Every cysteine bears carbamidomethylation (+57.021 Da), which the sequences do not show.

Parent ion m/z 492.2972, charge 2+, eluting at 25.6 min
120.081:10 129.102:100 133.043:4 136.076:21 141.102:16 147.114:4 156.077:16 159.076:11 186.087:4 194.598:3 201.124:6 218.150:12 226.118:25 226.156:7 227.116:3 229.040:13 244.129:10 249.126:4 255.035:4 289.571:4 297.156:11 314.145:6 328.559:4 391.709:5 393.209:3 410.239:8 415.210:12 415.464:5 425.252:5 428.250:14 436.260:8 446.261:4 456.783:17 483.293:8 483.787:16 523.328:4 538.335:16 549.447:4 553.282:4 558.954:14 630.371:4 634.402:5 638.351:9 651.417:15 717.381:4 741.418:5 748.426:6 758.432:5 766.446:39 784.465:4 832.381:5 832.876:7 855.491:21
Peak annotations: [(218.15, "y2"), (446.26, "y4"), (758.43, "y7"), (855.49, "y8"), (428.25, "y8²⁺"), (226.16, "b2"), (425.25, "b4"), (538.34, "b5"), (651.42, "b6"), (766.45, "b7"), (201.12, "y2-NH3"), (741.42, "y7-NH3"), (634.40, "b6-NH3"), (748.43, "b7-H2O"), (483.29, "prec-H2O²⁺"), (483.79, "prec-NH3²⁺"), (297.16, "internal-PQA"), (410.24, "internal-PQAL"), (638.35, "internal-PQALLD")]
Proposed peptide: KPQALLDKA [0.99]
Modified residues: none
Mass error: -1.3 ppm
Bonds covered: 6 of 8
Protein: Fermitin family homolog 2 (FERMT2, Q96AC1)
Protein positions: 238-246
Residues the ladder does not order: Q3-A4, K8-A9

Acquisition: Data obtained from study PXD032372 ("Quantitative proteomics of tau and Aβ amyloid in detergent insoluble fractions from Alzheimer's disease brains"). The origin of the sample is Homo sapiens. The sample: material: frontal cortex; clinical group: Alzheimer's disease. The enzyme used for digestion was Lys-N. MS instrument: Orbitrap Eclipse | fragmentation: HCD.